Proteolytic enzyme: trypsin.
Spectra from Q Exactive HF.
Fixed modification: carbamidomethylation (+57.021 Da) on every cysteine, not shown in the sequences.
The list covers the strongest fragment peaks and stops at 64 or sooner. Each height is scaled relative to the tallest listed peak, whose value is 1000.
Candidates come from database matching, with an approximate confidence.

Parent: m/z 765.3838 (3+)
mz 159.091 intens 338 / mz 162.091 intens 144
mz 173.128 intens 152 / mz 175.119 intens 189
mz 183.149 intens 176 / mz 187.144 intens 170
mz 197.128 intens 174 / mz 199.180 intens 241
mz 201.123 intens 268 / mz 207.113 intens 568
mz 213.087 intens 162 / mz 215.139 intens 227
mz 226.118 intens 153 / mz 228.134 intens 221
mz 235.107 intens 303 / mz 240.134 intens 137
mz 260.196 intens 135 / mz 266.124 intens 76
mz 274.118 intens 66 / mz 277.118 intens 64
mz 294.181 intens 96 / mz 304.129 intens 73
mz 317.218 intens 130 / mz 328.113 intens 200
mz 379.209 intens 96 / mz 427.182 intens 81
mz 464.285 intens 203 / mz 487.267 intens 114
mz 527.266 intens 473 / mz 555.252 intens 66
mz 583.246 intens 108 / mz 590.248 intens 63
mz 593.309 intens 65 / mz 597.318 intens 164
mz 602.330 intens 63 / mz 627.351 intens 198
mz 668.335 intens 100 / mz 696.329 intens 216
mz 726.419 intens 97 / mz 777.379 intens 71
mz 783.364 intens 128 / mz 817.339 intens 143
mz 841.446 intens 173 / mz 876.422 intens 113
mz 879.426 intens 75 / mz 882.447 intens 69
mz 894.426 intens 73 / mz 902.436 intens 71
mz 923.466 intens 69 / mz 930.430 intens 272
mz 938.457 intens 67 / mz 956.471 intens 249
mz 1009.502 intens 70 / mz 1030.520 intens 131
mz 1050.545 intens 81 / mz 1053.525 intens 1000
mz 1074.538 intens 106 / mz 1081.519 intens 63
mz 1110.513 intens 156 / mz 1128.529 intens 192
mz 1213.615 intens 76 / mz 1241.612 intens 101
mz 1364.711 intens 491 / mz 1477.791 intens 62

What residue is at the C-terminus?
Lysine (K).

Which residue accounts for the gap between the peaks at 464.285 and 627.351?
Taking the difference yields 163.066, in agreement with tyrosine (Y), residue mass 163.063.

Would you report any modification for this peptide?
Modifications to report: none.

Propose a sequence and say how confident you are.
  FSSTEGAHLPTIPDDVYFGLK (99%)

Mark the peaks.
int TI-CO at 187.144, int TI-H2O at 197.128, a2 at 207.113, int PD at 213.087, int TI at 215.139, b2 at 235.107, y2 at 260.196, int GAH at 266.124, b3-H2O at 304.129, y3 at 317.218, int PDD at 328.113, int GAHL at 379.209, int PDDV at 427.182, y4 at 464.285, y9++ at 527.266, int PDDVY at 590.248, y5 at 627.351, y6 at 726.419, b8 at 817.339, y7 at 841.446, a9 at 902.436, b9 at 930.430, y8-H2O at 938.457, y8 at 956.471, y19++ at 1030.520, y9 at 1053.525, b11-H2O at 1110.513, b11 at 1128.529, a12 at 1213.615, b12 at 1241.612, y12 at 1364.711, y13 at 1477.791

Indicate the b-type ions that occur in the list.
b2, b8, b9, b11 and b12.